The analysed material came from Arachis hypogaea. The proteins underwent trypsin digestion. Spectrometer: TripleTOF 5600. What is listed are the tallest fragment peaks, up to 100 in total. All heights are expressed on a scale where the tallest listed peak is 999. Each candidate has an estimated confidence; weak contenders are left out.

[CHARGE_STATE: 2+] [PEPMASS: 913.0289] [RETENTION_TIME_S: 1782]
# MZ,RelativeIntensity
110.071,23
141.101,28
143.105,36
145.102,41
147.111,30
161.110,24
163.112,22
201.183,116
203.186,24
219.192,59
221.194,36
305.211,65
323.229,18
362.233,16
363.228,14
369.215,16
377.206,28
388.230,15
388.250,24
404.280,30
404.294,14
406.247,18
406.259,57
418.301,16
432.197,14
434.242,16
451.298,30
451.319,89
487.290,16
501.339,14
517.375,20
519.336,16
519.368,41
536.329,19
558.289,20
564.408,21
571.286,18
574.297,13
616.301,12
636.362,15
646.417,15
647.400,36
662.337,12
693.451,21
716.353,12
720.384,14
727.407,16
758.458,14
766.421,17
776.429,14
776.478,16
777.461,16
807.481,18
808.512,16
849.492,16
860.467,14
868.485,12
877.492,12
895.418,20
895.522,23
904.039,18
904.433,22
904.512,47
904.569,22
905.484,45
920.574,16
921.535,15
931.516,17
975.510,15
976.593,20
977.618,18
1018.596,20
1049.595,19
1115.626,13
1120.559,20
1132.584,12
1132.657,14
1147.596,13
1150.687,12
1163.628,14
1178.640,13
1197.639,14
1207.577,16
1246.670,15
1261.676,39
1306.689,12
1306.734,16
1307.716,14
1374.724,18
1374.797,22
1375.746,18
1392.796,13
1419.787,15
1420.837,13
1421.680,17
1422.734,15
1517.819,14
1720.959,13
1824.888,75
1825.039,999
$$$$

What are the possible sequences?
(itraq8)-TIQEEINELK(itraq8)
ID confidence: 0.99
Other candidates: none

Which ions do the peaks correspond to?
451.32: y1, 564.41: y2, 693.45: y3, 807.48: y4, 920.57: y5, 1049.60: y6, 1178.64: y7, 1306.73: y8, 1419.79: y9, 406.26: b1, 519.34: b2, 647.40: b3, 905.48: b5, 1261.68: b8, 1374.72: b9, 501.34: b2-H2O, 877.49: a5, 904.04: precursor-H2O++, 904.51: precursor-NH3++, 1825.04: precursor, 305.21: tag ion

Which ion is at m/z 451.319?
The signal at m/z 451.319 is annotated y1: the last residue (K), charge 1+.

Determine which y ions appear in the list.
y1, y2, y3, y4, y5, y6, y7, y8 and y9.